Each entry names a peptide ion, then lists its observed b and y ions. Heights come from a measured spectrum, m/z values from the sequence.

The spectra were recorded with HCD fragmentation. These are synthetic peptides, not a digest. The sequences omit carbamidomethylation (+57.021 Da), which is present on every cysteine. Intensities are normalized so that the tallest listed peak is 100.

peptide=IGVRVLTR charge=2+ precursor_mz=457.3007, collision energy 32
```
171.113	17.8 = b2
175.119	100.0 = y1
270.181	4.4 = b3
276.167	10.0 = y2
322.714	3.3 = y5++
372.248	6.7 = y6++
389.251	17.8 = y3
400.759	15.6 = y7++
426.282	24.4 = b4
488.319	36.7 = y4
525.351	8.9 = b5
638.435	21.1 = b6
644.420	2.2 = y5
739.482	37.8 = b7
800.510	2.2 = y7
```

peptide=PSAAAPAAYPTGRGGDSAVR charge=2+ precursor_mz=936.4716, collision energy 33
```
175.119	37.5 = y1
327.166	25.0 = b4
398.203	25.0 = b5
432.257	100.0 = y4
737.873	25.0 = y15++
1055.516	25.0 = b12
1440.687	37.5 = b16
```

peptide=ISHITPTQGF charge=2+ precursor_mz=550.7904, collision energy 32
```
166.086	100.0 = y1
201.123	4.0 = b2
223.108	85.0 = y2
325.187	6.0 = b6++
338.182	53.0 = b3
351.166	10.0 = y3
375.711	7.0 = b7++
439.740	7.0 = b8++
450.732	4.0 = y8++
451.266	36.0 = b4
452.214	7.0 = y4
468.251	12.0 = b9++
549.267	21.0 = y5
552.314	79.0 = b5
750.414	12.0 = b7
878.473	23.0 = b8
935.495	19.0 = b9
```

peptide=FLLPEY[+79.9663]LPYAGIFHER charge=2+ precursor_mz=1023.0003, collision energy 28
```
175.119	4.0 = y1
261.160	35.0 = b2
304.162	2.0 = y2
374.244	3.0 = b3
441.220	5.0 = y3
545.277	2.0 = y9++
588.289	9.0 = y4
701.373	2.0 = y5
723.334	4.0 = y11++
758.394	13.0 = y6
829.432	11.0 = y7
836.382	100.0 = y13++
843.369	9.0 = b6
892.924	18.0 = y14++
956.453	4.0 = b7
992.495	6.0 = y8
1089.548	72.0 = y9
1202.632	14.0 = y10
1445.661	5.0 = y11
1671.757	20.0 = y13
```

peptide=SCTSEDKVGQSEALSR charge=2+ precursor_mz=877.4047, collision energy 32
```
175.119	8.0 = y1
248.070	21.0 = b2
262.151	9.0 = y2
349.118	8.0 = b3
375.235	4.0 = y3
436.150	2.0 = b4
446.272	14.0 = y4
537.799	8.0 = y10++
565.192	4.0 = b5
575.315	5.0 = y5
595.312	5.0 = y11++
659.833	3.0 = y12++
662.347	18.0 = y6
680.219	8.0 = b6
703.350	16.0 = y13++
753.873	20.0 = y14++
790.405	10.0 = y7
808.314	5.0 = b7
833.889	6.0 = y15++
847.427	100.0 = y8
907.383	25.0 = b8
946.495	50.0 = y9
964.404	3.0 = b9
1074.590	25.0 = y10
1092.463	4.0 = b10
1189.617	23.0 = y11
1308.537	2.0 = b12
1318.660	11.0 = y12
1405.692	14.0 = y13
1492.658	2.0 = b14
1506.740	10.0 = y14
```

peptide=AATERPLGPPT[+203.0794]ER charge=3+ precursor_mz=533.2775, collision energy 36
```
143.081	26.0 = b2
175.119	41.0 = y1
244.129	7.0 = b3
304.162	4.0 = y2
401.701	4.0 = y5++
447.246	3.0 = b9++
529.273	18.0 = b5
613.330	10.0 = y9++
677.852	13.0 = y10++
705.341	21.0 = y4
728.376	100.0 = y11++
739.410	5.0 = b7
763.894	18.0 = y12++
796.431	28.0 = b8
802.394	4.0 = y5
859.416	4.0 = y6
893.484	1.0 = b9
1069.552	10.0 = y8
```

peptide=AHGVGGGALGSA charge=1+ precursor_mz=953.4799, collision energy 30
```
209.103	47.0 = b2
266.125	80.0 = b3
347.193	12.0 = y4
365.193	52.0 = b4
422.215	33.0 = b5
479.236	21.0 = b6
536.258	31.0 = b7
589.294	27.0 = y8
607.295	100.0 = b8
688.362	7.0 = y9
720.379	89.0 = b9
745.384	37.0 = y10
777.400	39.0 = b10
864.432	33.0 = b11
882.443	37.0 = y11
```

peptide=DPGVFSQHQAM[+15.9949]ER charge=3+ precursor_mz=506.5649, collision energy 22
```
175.119	1.0 = y1
213.087	12.0 = b2
270.108	17.0 = b3
369.177	18.0 = b4
394.179	4.0 = y6++
458.209	3.0 = y7++
498.730	1.0 = b9++
501.725	17.0 = y8++
516.245	3.0 = b5
522.234	4.0 = y4
575.259	100.0 = y9++
624.793	13.0 = y10++
650.293	3.0 = y5
653.304	48.0 = y11++
701.830	2.0 = y12++
787.352	1.0 = y6
```

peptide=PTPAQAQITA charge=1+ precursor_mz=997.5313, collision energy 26
```
367.198	13.0 = b4
495.256	35.0 = b5
566.293	39.0 = b6
631.341	7.0 = y6
694.352	72.0 = b7
799.431	88.0 = y8
807.436	100.0 = b8
908.484	29.0 = b9
```

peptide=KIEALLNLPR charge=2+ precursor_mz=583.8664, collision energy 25
```
175.119	2.0 = y1
242.186	19.0 = b2
272.172	14.0 = y2
371.229	10.0 = b3
385.256	6.0 = y3
442.266	7.0 = b4
499.299	19.0 = y4
519.819	3.0 = y9++
555.350	14.0 = b5
612.383	29.0 = y5
668.434	10.0 = b6
725.467	21.0 = y6
782.477	3.0 = b7
796.504	32.0 = y7
895.561	7.0 = b8
925.547	100.0 = y8
1038.631	49.0 = y9
```

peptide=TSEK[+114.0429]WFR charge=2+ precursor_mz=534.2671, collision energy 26
```
175.119	51.0 = y1
189.087	45.0 = b2
318.130	4.0 = b3
322.187	60.0 = y2
375.706	10.0 = y4++
440.227	29.0 = y5++
483.743	81.0 = y6++
508.267	98.0 = y3
560.267	21.0 = b4
746.347	21.0 = b5
750.405	80.0 = y4
879.447	100.0 = y5
893.415	13.0 = b6
966.479	32.0 = y6
```